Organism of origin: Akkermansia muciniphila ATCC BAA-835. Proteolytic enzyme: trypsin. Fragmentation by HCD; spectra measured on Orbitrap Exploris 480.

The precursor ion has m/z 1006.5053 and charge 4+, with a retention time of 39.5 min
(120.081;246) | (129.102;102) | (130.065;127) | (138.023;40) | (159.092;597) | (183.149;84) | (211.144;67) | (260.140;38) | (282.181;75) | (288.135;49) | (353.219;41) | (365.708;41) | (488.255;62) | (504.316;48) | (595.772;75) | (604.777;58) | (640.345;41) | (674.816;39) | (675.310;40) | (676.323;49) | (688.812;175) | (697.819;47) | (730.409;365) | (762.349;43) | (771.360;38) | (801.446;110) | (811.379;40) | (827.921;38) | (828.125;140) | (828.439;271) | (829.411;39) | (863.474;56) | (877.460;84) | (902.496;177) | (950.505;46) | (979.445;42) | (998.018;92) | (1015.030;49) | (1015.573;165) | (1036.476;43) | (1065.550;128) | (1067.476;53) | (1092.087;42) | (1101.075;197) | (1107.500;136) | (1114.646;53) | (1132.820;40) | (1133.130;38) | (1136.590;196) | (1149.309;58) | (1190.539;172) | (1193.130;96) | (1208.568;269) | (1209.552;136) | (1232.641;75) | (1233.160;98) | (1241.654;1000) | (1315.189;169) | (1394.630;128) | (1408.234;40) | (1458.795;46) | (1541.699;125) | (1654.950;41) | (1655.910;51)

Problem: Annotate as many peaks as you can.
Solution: 120.081 = immonium F, 129.102 = y1-18, 159.092 = immonium W, 183.149 = PL-28 internal, 211.144 = PL internal, 260.140 = b2, 282.181 = PLA internal, 288.135 = TW internal, 353.219 = PLAA internal, 365.708 = y7^2, 488.255 = b4, 504.316 = y5, 595.772 = b12-18^2, 604.777 = b12^2, 640.345 = PKEWV internal, 688.812 = b13-18^2, 697.819 = b13^2, 730.409 = y7, 762.349 = b14-18^2, 771.360 = b14^2, 801.446 = y8, 902.496 = y9, 950.505 = y17^2, 979.445 = b9, 1015.030 = y18^2, 1015.573 = y10, 1036.476 = b10, 1065.550 = y19^2, 1101.075 = y20^2, 1107.500 = b11, 1114.646 = y11, 1136.590 = y21^2, 1190.539 = b12-18, 1193.130 = y22^2, 1232.641 = y23-18^2, 1233.160 = y23-17^2, 1241.654 = y23^2, 1315.189 = y24^2, 1394.630 = b13, 1408.234 = y25^2, 1541.699 = b14

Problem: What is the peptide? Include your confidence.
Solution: KMEVSTSTDGATWFPLAATENMPKEWVITAPEGTKAK (99%)

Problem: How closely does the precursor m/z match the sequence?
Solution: theoretical_mz=1006.5024; error=+2.9 ppm.

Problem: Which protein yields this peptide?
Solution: Tetratricopeptide TPR_2 repeat protein (Amuc_0025, B2UL83), residues 717 to 753.